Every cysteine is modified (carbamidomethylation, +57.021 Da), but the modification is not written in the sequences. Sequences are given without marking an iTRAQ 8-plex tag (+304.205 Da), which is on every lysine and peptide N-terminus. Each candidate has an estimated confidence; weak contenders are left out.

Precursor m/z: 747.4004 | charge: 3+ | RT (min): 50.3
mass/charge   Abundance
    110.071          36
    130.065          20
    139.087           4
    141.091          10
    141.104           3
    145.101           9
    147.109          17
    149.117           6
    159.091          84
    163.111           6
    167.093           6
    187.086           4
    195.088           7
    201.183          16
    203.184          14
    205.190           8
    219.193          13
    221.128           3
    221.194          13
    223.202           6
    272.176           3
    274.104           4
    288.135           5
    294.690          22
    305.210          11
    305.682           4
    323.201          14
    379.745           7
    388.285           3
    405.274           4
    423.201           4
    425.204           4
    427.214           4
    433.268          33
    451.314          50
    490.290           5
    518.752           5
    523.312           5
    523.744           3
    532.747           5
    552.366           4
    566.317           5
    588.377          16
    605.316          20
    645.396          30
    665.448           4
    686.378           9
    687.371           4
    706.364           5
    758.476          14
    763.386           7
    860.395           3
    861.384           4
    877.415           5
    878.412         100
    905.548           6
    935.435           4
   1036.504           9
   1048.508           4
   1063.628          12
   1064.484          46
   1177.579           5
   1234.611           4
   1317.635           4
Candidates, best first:
#1 QGDTGDWIGTFLGHK (confidence 0.99)
Molecular formula: C87[13C]14H154N26[15N]2O29
Precursor mass error: -2.4 ppm
Intensity explained: 70%
Backbone bonds with an ion: 14 of 14
Precursor neutral mass: 2239.179 Da
Fragment annotation: 451.314 is y1, 588.377 is y2, 294.690 is y2++, 645.396 is y3, 323.201 is y3++, 758.476 is y4, 379.745 is y4++, 905.548 is y5, 1063.628 is y7, 433.268 is b1, 490.290 is b2, 605.316 is b3, 706.364 is b4, 763.386 is b5, 878.412 is b6, 1064.484 is b7, 1177.579 is b8, 1234.611 is b9, 523.312 is y7-H2O++, 860.395 is b6-H2O, 861.384 is b6-NH3, 1317.635 is b10-H2O, 405.274 is a1, 167.093 is internal GH-CO, 195.088 is internal GH, 274.104 is internal GDT, 110.071 is immonium H, 159.091 is immonium W, 305.210 is whole tag

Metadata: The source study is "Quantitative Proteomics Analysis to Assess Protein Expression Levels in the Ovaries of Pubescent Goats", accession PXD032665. Taxonomy: Capra hircus. Experimental condition: strain: Anhui white goat; material: ovary; itraq mix: prepubertal and pubertal ovaries. For digestion, trypsin was used. Data acquired on Q Exactive HF.